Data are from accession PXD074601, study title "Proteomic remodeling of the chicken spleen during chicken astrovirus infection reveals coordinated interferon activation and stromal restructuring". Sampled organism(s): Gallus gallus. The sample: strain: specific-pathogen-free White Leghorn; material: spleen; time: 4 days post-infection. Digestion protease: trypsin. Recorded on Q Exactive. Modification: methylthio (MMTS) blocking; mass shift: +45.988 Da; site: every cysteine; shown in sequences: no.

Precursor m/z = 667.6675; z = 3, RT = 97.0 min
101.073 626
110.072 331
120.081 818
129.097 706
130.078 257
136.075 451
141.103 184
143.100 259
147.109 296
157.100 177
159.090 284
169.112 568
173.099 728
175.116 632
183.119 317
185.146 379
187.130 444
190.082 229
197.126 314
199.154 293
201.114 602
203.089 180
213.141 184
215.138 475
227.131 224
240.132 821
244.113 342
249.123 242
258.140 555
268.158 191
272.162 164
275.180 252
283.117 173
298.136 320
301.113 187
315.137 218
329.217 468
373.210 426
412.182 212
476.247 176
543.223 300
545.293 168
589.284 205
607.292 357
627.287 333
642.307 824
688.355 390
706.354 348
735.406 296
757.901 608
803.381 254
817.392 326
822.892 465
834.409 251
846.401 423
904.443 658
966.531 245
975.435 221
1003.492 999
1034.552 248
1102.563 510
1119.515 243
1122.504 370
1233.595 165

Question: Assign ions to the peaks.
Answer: 1003.492 is y8 | 240.132 is b3-H2O | 904.443 is y7 | 175.116 is y1 | 258.140 is b3 | 1102.563 is y9 | 822.892 is y14²⁺ | 136.075 is imm(Y) | 688.355 is y5 | 110.072 is imm(H) | 543.223 is PAENM internal | 803.381 is y6 | 412.182 is PAEN internal | 589.284 is y4 | 1233.595 is y10

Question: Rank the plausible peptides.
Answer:
1. LSGVPAENMVVTDVYNHR (prob. 0.99)

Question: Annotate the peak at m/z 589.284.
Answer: At m/z 589.284: y4, corresponding to the last 4 residues (YNHR), charge 1+.